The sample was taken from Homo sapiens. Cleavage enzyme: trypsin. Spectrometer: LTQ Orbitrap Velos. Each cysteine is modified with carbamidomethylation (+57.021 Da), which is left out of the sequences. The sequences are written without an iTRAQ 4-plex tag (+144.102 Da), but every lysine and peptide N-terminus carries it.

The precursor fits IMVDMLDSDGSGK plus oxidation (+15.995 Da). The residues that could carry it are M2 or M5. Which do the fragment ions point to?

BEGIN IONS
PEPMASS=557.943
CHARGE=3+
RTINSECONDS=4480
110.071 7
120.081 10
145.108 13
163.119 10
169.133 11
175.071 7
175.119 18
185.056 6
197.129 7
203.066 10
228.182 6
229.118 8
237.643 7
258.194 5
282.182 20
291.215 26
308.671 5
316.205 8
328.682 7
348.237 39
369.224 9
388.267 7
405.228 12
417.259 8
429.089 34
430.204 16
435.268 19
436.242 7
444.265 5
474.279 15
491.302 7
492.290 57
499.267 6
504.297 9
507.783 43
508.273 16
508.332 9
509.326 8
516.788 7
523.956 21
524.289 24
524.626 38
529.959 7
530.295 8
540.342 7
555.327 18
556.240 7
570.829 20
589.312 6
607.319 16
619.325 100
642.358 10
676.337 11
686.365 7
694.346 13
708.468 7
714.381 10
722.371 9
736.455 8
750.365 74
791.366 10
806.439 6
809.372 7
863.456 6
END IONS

Checked against b2 at 405.228, b3 at 504.297 and b4 at 619.325: M2 fits, no fit for M5. The modification is placed on M2, which gives IM[Oxidation]VDMLDSDGSGK.

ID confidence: secure, 99%
Identified fragments: {"intact tag": 145.108, "int(DS-CO)": 175.071, "int(DS-H2O)": 185.056, "int(DS)": 203.066, "int(LD)": 229.118, "y4-H2O++": 237.643, "b1": 258.194, "y1": 291.215, "y2": 348.237, "b2": 405.228, "y3-H2O": 417.259, "y3": 435.268, "y4-H2O": 474.279, "y4": 492.290, "b3": 504.297, "b4-CH4SO": 555.327, "y5-H2O": 589.312, "y5": 607.319, "b4": 619.325, "y6-H2O": 676.337, "b5-CH4SO": 686.365, "y6": 694.346, "a5": 722.371, "b5": 750.365, "y7-H2O": 791.366, "y7": 809.372, "b6": 863.456}